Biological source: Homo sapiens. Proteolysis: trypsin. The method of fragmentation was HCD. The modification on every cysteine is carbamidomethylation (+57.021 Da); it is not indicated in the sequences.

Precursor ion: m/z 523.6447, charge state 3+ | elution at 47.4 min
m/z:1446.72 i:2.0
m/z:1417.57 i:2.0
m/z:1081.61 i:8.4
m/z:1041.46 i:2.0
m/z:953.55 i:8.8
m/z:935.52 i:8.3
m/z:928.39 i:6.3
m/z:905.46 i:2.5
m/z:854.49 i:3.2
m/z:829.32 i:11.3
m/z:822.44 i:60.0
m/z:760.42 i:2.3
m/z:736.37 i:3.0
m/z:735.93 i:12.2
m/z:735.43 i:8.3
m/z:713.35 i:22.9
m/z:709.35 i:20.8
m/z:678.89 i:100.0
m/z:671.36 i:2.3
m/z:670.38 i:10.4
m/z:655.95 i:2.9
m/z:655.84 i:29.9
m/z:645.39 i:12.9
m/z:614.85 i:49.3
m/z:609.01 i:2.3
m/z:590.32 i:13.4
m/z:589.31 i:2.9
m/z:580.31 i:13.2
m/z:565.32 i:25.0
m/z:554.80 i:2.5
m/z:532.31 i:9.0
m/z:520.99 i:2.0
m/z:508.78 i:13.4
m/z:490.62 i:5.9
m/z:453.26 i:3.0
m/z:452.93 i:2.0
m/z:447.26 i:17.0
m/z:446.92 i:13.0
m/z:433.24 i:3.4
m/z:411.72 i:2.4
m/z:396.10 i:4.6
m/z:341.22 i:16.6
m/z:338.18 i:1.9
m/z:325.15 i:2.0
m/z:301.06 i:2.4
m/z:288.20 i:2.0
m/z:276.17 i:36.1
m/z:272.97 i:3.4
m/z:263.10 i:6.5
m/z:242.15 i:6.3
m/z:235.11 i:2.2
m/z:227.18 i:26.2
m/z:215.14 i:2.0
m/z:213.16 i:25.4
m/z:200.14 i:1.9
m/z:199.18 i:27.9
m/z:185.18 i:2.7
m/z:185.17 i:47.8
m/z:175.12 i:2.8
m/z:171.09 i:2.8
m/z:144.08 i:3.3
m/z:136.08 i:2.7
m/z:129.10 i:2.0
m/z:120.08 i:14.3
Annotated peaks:
m/z 175.12: y1
m/z 185.17: a2
m/z 199.18: int II-CO
m/z 213.16: b2
m/z 227.18: int II
m/z 242.15: int LQ
m/z 276.17: y2
m/z 341.22: b3
m/z 452.93: y11^3
m/z 490.62: y12^3
m/z 508.78: y8^2
m/z 565.32: y9^2
m/z 614.85: y10^2
m/z 678.89: y11^2
m/z 735.43: y12^2
m/z 735.93: y12^2 iso1
Leading candidate: VLQVIIQLRDDTR (confidence 0.99)
Chemical formula: C68H121N21O21
Bond coverage: 7 of 12
Observed mass: 1567.912 Da
Order not fixed by the main ion series: I6-D11